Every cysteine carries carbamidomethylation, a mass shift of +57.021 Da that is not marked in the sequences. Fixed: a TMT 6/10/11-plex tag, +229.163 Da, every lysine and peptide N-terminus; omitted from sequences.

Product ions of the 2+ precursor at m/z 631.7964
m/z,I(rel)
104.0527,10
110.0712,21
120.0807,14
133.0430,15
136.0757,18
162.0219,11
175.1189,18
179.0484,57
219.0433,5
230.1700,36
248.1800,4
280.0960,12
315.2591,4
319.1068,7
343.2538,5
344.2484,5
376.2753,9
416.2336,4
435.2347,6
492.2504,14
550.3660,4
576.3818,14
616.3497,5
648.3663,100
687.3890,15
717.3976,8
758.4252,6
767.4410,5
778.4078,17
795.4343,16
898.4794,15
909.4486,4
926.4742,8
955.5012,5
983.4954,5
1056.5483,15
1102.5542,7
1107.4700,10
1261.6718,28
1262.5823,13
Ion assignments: imm(M) 104.05, imm(F) 120.08, imm(C(cam)) 133.04, y1 179.05, tag ion 230.17, y2 280.10, y3-18 319.11, b6(2+) 492.25, b3 648.37, a4 767.44, b4-17 778.41, b4 795.43, a5 898.48, b5-17 909.45, b5 926.47, a6 955.50, b6 983.50, parent 1262.58
Sequence: RFDFMGTC, near certain, 99%
Modified residues: only the fixed ones | Chemical formula: C52[13C]4H84N13[15N]O15S2 | Monoisotopic mass: 1261.5787 Da | Intensity explained: 61% | Cleavages seen: 5 of 7 | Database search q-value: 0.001 | Neutral mass: 1261.578 Da | Order taken from the database: R1-D3

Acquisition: Sample source (organism): Homo sapiens. Recorded for this sample: material: esophageal biopsy; multiplexed: Barrett's esophagus, paired adjacent normal and non-Barrett's control biopsies. Proteins were proteolysed with trypsin. Instrument of acquisition: Q Exactive HF-X. Multiply charged fragments may be listed at their singly charged m/z, since the data were charge-deconvoluted.